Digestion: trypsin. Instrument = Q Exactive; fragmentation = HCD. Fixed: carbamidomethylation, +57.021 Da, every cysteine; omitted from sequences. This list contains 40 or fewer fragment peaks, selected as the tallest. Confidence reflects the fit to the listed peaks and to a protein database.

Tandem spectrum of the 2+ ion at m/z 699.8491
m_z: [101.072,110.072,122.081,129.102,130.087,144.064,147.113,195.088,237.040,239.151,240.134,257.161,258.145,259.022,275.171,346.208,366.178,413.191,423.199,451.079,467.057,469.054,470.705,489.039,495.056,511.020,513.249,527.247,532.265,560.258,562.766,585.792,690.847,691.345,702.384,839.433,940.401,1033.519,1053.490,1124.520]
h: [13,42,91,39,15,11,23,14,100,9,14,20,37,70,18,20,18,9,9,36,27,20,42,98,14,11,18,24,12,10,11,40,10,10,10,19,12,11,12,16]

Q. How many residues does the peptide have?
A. A total of 12 residues.

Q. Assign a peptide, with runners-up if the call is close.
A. IDHGHHENLAQK
Confidence: 99%

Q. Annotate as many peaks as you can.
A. {"b8^2+": 470.705, "imm(H)": 110.072, "y10^2+": 585.792, "y1-18": 129.102, "y2-17": 258.145, "b9^2+": 527.247, "y1": 147.113, "y3": 346.208, "y2-18": 257.161, "y7": 839.433, "y2": 275.171, "b3": 366.178, "b10": 1124.520, "y1-17": 130.087, "imm(Q)": 101.072, "a5": 532.265, "b9": 1053.490, "b8": 940.401, "y9": 1033.519, "b10^2+": 562.766, "prec-18^2+ 13C": 691.345, "b5": 560.258, "prec-18^2+": 690.847, "y6": 702.384, "b4": 423.199}

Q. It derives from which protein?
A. alkaline phosphatase (A0A1I8I3W5), residues 355 to 366 (shared; other genes: 2).